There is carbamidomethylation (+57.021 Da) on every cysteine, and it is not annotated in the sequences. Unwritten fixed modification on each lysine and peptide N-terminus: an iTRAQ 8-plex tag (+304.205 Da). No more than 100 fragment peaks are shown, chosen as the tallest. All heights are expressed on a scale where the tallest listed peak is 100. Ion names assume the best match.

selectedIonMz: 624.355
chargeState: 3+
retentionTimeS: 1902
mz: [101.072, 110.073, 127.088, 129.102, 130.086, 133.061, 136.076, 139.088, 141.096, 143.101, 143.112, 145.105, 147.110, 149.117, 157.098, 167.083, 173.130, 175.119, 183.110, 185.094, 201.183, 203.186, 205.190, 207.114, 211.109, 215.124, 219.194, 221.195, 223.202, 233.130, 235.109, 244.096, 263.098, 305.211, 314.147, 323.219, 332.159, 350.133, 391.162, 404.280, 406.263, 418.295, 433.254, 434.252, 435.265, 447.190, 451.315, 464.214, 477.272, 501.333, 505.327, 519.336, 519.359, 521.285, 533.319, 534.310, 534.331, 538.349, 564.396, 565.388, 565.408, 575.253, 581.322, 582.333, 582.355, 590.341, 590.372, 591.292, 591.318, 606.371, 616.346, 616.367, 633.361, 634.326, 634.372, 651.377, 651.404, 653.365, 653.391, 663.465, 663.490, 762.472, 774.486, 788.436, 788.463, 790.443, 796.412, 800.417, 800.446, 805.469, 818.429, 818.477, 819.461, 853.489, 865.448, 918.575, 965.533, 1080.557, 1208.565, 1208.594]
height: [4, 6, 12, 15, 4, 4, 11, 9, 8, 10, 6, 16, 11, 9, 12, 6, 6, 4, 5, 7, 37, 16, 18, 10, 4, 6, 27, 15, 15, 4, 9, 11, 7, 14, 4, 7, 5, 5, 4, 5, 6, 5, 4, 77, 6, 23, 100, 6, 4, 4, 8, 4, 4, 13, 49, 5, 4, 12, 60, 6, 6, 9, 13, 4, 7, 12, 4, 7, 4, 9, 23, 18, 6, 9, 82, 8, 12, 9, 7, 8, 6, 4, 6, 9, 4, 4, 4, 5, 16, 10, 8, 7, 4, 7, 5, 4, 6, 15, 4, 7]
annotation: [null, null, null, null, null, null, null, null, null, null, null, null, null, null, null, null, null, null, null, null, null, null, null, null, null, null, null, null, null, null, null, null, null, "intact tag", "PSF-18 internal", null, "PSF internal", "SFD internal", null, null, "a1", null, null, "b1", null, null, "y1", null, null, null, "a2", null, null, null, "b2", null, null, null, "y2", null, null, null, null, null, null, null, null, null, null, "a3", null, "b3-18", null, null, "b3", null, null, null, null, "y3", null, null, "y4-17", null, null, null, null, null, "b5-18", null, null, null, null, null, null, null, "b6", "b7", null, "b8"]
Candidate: EVTPSFDQVIK, 90%
PTMs: only the fixed ones
Bond coverage: 8 of 10
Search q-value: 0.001

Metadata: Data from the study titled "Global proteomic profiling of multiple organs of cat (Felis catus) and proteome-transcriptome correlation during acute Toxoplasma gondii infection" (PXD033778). The origin of the sample is Felis catus. Sample details: time: 7 days post-infection. Proteins were digested with trypsin. Acquisition instrument: TripleTOF 5600.